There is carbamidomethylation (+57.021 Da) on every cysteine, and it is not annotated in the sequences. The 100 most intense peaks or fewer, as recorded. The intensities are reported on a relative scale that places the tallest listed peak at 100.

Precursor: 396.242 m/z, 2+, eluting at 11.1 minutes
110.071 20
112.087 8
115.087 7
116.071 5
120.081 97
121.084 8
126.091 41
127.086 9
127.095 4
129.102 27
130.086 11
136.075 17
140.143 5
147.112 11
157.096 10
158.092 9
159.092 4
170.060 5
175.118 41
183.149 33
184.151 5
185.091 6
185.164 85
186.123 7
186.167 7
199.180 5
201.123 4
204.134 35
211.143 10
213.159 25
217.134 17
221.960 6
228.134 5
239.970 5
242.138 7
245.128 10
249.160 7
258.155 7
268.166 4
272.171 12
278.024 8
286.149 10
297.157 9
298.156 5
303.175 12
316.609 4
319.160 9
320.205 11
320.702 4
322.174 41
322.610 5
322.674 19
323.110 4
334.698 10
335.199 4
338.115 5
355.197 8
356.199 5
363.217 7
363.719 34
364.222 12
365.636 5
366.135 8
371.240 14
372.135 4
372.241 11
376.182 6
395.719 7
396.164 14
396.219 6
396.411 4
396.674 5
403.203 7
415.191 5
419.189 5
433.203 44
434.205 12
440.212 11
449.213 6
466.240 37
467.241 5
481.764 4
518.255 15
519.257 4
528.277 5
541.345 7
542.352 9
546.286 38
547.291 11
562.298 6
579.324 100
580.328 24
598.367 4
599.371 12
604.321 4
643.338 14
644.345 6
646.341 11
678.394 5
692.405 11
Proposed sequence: VILYGAR (fairly confident, 95%)
PTMs: none
Theoretical neutral mass: 790.4701 Da
Matched intensity: 29%
Bond coverage: 5 of 6
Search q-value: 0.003
Observed mass: 790.469 Da
Residues the ladder does not order: G5-A6
Identified fragments:
mz,ion
112.09,imm. R-NH3
136.08,imm. Y
158.09,y1-NH3
175.12,y1
185.16,a2
186.17,a2 M+1
213.16,b2
286.15,y3-NH3
303.18,y3
449.21,y4-NH3
466.24,y4
467.24,y4 M+1
562.30,y5-NH3
579.32,y5
580.33,y5 M+1
692.41,y6

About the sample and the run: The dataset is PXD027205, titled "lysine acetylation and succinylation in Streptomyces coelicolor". The sample comes from Streptomyces coelicolor. Sample details: strain: M145; material: mycelium cells; medium: TSB with 50 mM glucose; time: log phase, 2 days. The digestion used trypsin. Peptides were fragmented with HCD and the spectra were recorded on Q Exactive HF-X.